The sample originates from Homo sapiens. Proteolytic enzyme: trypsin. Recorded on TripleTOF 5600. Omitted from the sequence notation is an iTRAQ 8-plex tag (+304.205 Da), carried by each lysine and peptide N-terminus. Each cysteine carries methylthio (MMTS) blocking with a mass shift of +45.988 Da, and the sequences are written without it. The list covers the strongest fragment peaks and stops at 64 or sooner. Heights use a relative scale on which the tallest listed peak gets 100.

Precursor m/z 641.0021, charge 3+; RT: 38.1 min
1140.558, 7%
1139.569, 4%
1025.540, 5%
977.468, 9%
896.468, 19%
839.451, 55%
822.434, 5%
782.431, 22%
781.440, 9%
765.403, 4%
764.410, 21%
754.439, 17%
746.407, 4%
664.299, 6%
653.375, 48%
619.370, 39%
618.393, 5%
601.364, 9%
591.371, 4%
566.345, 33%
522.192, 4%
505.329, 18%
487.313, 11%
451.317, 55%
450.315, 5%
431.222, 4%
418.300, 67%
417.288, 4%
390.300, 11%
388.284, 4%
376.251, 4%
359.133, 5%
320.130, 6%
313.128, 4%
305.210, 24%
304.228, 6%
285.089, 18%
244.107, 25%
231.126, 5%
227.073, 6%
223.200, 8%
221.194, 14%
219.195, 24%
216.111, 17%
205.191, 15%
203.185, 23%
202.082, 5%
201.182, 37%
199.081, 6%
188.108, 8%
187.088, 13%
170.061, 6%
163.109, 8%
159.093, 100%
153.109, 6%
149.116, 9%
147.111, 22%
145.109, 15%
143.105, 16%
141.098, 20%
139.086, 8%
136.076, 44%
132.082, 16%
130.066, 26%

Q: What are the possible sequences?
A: ISNYGWDQSDK (firm, 99%)

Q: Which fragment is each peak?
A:
136.076 → immonium Y
159.093 → immonium W
202.082 → int. SN
216.111 → int. GW-CO
244.107 → int. GW
305.210 → cleaved tag
359.133 → int. GWD
390.300 → a1
418.300 → b1
451.317 → y1
487.313 → b2-H2O
505.329 → b2
566.345 → y2
591.371 → a3
601.364 → b3-H2O
619.370 → b3
653.375 → y3
754.439 → a4
764.410 → b4-H2O
765.403 → b4-NH3
781.440 → y4
782.431 → b4
822.434 → b5-NH3
839.451 → b5
896.468 → y5
1025.540 → b6
1139.569 → y7
1140.558 → b7